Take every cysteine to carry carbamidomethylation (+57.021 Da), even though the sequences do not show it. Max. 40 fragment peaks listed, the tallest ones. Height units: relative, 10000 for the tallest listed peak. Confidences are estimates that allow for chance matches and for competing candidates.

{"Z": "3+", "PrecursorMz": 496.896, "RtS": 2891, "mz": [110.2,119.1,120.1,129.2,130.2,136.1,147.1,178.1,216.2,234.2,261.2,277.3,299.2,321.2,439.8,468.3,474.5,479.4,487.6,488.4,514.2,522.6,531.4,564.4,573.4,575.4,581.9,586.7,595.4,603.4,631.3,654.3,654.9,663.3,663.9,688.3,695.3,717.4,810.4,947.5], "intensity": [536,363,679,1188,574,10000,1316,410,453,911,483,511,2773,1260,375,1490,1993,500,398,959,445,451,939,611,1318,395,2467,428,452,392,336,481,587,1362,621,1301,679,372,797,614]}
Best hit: YYTNHDNIFSSK
Confidence: 99%
PTMs: none
Formula: C67H93N17O22
Calculated monoisotopic mass: 1487.6681 Da
Share of listed intensity explained: 68%
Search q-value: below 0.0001
Organism: Salmonella phage
Precursor neutral mass: 1487.666 Da
Annotated peaks: 147.1 = y1; 234.2 = y2; 321.2 = y3; 468.3 = y4; 695.3 = y6; 810.4 = y7; 947.5 = y8; 474.5 = y8^2; 531.4 = y9^2; 581.9 = y10^2; 129.2 = y1-H2O; 216.2 = y2-H2O; 564.4 = y5-NH3; 299.2 = a2; 110.2 = immonium H; 120.1 = immonium F; 136.1 = immonium Y

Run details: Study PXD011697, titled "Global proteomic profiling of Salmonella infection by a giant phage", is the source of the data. Taxon: Salmonella phage SPN3US. Sample conditions: material: cells; medium: M9CA medium with glucose. Proteins were cut into peptides with trypsin. Mass spectrometer: Orbitrap Fusion Lumos. Expect fragment mass errors of up to 0.5 m/z.